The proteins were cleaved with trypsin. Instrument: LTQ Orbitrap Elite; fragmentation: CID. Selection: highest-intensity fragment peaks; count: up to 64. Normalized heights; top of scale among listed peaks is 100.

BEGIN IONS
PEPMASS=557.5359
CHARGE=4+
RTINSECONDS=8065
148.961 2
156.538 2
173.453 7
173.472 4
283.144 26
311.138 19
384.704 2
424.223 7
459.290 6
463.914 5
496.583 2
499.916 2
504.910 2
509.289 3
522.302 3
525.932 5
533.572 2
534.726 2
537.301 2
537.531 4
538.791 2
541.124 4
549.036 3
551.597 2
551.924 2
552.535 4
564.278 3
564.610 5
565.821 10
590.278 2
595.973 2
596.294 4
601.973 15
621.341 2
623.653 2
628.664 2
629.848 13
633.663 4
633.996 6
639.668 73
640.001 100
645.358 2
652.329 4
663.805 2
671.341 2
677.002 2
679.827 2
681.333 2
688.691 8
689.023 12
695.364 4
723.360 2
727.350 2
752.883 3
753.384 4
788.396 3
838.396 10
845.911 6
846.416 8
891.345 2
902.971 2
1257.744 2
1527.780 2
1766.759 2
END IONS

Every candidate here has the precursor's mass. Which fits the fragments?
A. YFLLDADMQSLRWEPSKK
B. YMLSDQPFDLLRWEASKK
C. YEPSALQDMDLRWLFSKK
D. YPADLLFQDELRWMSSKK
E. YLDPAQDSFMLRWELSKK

It is A, YFLLDADMQSLRWEPSKK. Matches (b and y ions) = 21 for A, 2 for B, 1 for C, 1 for D and 1 for E.

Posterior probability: 99%
Peak identities: a2 = 283.144; b2 = 311.138; b3 = 424.223; y4 = 459.290; y11+++ = 463.914; y8++ = 522.302; y13+++ = 525.932; b4 = 537.301; y14+++ = 564.278; y14+++ 13C = 564.610; y9++ = 565.821; y15+++ = 601.973; y10-NH3++ = 621.341; y10++ = 629.848; y16+++ = 639.668; y16+++ 13C = 640.001; b5 = 652.329; y17+++ = 688.691; y17+++ 13C = 689.023; y11++ = 695.364; b6 = 723.360; b12++ = 727.350; y12++ = 752.883; y12++ 13C = 753.384; y13++ = 788.396; b7 = 838.396; y14++ = 845.911; y14++ 13C = 846.416